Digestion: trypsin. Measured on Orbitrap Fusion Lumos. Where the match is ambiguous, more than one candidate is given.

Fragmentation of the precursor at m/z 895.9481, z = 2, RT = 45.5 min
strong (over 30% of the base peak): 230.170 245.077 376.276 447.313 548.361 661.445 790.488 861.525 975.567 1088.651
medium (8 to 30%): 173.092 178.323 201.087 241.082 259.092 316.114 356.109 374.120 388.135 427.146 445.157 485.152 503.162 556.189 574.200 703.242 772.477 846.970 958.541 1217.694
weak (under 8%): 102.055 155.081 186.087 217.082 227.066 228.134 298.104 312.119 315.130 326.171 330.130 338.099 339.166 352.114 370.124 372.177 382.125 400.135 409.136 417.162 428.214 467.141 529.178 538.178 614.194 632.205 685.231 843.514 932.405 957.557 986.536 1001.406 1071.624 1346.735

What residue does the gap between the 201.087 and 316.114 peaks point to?
Peak-to-peak difference 115.027; matches aspartate (D), residue mass 115.027.

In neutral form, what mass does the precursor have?
Applying (m/z − 1.00728) × 2 yields 1789.882 Da.

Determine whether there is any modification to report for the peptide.
Yes. On the peptide: a TMT 6/10/11-plex tag on K14.

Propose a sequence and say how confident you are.
AEDEEEINAELTAK(tmt)
How sure: 99%

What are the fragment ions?
102.055 E immonium, 173.092 a2, 186.087 internal-NA, 201.087 b2, 217.082 internal-ED-CO, 227.066 internal-ED-H2O, 228.134 internal-IN, 230.170 intact tag, 241.082 internal-EE-H2O, 245.077 internal-ED, 259.092 internal-EE, 298.104 b3-H2O, 315.130 internal-NAE, 316.114 b3, 356.109 internal-EDE-H2O, 370.124 internal-EEE-H2O, 372.177 internal-EEI, 374.120 internal-EDE, 376.276 y1, 388.135 internal-EEE, 417.162 a4, 427.146 b4-H2O, 428.214 internal-EINA, 445.157 b4, 447.313 y2, 503.162 internal-EDEE, 548.361 y3, 556.189 b5-H2O, 574.200 b5, 661.445 y4, 685.231 b6-H2O, 703.242 b6, 772.477 y5-H2O, 790.488 y5, 843.514 y6-H2O, 861.525 y6, 957.557 y7-H2O, 958.541 y7-NH3, 975.567 y7, 1001.406 b9, 1071.624 y8-NH3, 1088.651 y8, 1217.694 y9, 1346.735 y10

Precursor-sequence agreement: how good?
The m/z calculates to 895.9465, so the error is +1.8 ppm.

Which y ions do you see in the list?
y1, y2, y3, y4, y5, y6, y7, y8, y9 and y10.